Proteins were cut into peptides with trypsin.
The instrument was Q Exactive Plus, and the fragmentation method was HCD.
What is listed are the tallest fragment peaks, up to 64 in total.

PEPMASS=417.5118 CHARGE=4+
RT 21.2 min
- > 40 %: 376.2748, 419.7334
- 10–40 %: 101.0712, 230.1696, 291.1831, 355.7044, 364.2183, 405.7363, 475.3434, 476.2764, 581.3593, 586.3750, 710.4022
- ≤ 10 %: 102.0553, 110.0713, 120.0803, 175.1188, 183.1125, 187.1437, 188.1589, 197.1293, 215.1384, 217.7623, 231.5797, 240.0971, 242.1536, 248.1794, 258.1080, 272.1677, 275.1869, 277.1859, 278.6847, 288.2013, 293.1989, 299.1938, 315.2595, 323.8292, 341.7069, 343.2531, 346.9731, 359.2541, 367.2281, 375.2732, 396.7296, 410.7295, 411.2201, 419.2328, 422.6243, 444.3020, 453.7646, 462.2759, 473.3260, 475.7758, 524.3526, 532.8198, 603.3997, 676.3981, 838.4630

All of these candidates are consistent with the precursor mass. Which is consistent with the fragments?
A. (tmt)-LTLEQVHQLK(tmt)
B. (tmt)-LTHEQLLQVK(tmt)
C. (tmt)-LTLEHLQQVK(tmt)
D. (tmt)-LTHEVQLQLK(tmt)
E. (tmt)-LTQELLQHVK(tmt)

B = (tmt)-LTHEQLLQVK(tmt).

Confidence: 0.99
Assignments: Q immonium = 101.0712, E immonium = 102.0553, H immonium = 110.0713, whole tag = 230.1696, internal EQ-H2O = 240.0971, internal EQ = 258.1080, b3²⁺ = 291.1831, a1 = 315.2595, b1 = 343.2531, b4²⁺ = 355.7044, y1 = 376.2748, b5-H2O²⁺ = 410.7295, b5-NH3²⁺ = 411.2201, b5²⁺ = 419.7334, b2 = 444.3020, y2 = 475.3434, b6²⁺ = 476.2764, b7²⁺ = 532.8198, b3 = 581.3593, y3-NH3 = 586.3750, y3 = 603.3997, b4 = 710.4022, b5 = 838.4630